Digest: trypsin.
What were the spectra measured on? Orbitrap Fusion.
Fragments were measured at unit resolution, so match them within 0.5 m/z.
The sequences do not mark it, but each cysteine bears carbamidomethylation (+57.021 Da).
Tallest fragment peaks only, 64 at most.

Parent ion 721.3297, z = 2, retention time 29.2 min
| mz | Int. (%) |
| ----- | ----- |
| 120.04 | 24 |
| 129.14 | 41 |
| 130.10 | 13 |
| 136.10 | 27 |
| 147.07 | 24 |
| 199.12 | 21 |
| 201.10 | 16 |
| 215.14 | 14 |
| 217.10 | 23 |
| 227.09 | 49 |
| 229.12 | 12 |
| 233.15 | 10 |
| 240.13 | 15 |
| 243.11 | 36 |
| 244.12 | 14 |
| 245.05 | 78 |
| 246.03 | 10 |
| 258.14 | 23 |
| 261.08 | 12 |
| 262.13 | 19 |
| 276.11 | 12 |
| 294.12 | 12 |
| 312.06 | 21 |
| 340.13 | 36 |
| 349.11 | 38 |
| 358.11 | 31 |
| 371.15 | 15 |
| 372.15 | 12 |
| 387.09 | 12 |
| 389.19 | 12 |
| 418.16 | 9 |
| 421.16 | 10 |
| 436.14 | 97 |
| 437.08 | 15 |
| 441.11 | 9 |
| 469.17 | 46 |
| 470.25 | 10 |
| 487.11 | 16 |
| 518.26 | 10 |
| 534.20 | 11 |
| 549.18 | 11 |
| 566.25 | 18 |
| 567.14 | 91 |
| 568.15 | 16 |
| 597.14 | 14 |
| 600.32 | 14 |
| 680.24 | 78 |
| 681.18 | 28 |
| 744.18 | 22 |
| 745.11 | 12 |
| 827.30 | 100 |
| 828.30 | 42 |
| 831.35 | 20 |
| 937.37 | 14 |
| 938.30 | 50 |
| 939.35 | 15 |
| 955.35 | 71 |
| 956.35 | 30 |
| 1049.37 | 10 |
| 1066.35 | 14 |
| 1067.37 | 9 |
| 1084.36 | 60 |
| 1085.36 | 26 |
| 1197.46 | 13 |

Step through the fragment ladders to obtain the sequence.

The precursor appears at m/z 721.3297 with charge 2+; its neutral mass is 1440.645 Da.

y ladder, starting at 19.018 for water plus a proton, read from the C-terminus:
y1 147.07: +128.05 = K/Q
y2 262.13: +115.06 = D
y3 349.11: +86.98 = S
y4 436.14: +87.03 = S
y5 567.14: +131.00 = M
y6 680.24: +113.10 = L/I
y7 827.30: +147.06 = F
y8 955.35: +128.05 = K/Q
y9 1084.36: +129.01 = E
y10 1197.46: +113.10 = L/I
Whole peptide (MH+) minus the last y ion: 244.19 = tentatively D + E, or F + P, or L/I + M, or M(+15.99) + P, order unknown

With a proton (1.007) as the starting point, the b ladder from the N-terminus reads:
b2 245.05: +244.04 = tentatively D + E, or F + P, or L/I + M, or M(+15.99) + P, order unknown
b3 358.11: +113.06 = L/I
b4 487.11: +129.00 = E

Partial sequence: <244.04>LE(K/Q)FLMSSD(K/Q). Each L may be isoleucine.

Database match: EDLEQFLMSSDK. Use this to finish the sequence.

- ED: calculated 244.070, observed 244.04
Its calculated mass is 1440.644 Da, and the precursor gives 1440.645.

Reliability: confident
Assignments: y7 = 827.30, y4 = 436.14, y5 = 567.14, y6 = 680.24, b2 = 245.05, y8 = 955.35, y9 = 1084.36, b2-H2O = 227.09, b4-H2O = 469.17, y7 iso1 = 828.30, y3 = 349.11, b3-H2O = 340.13, b3 = 358.11, y8 iso1 = 956.35, y6 iso1 = 681.18, y9 iso1 = 1085.36, imm. F = 120.04, y1 = 147.07, a2 = 217.10, b6-H2O = 744.18, y2 = 262.13, b4 = 487.11, y5 iso1 = 568.15, y4 iso1 = 437.08, b5-H2O = 597.14, y8-H2O = 937.37, y10 = 1197.46, b6-H2O iso1 = 745.11, y5-H2O = 549.18, b4-H2O iso1 = 470.25, y4-H2O = 418.16